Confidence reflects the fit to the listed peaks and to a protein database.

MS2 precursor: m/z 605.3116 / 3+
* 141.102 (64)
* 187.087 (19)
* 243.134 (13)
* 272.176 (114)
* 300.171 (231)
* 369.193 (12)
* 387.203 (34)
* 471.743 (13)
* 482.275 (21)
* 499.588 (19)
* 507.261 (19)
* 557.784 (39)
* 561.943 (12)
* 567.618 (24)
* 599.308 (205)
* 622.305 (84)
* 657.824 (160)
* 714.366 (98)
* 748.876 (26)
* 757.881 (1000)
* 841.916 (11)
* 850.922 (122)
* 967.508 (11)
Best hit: IWSLAETATSPDNPRR (99%)
PTMs: none; Calculated monoisotopic mass: 1812.9119 Da; Intensity explained: 94%; Backbone bonds with an ion: 8 of 15; Residues whose order the peaks leave open: T9-R16
Interpreted peaks: 272.176 -> a2, 300.171 -> b2, 369.193 -> b3-H2O, 387.203 -> b3, 471.743 -> y8 2+, 482.275 -> b4-H2O, 507.261 -> y9 2+, 557.784 -> y10 2+, 567.618 -> y15 3+, 599.308 -> parent-H2O 3+, 622.305 -> y11 2+, 657.824 -> y12 2+, 714.366 -> y13 2+, 748.876 -> y14-H2O 2+, 757.881 -> y14 2+, 841.916 -> y15-H2O 2+, 850.922 -> y15 2+

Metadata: Conditions of this sample: run type: standard. The data were collected using HCD fragmentation. The sample consists of synthetic peptides.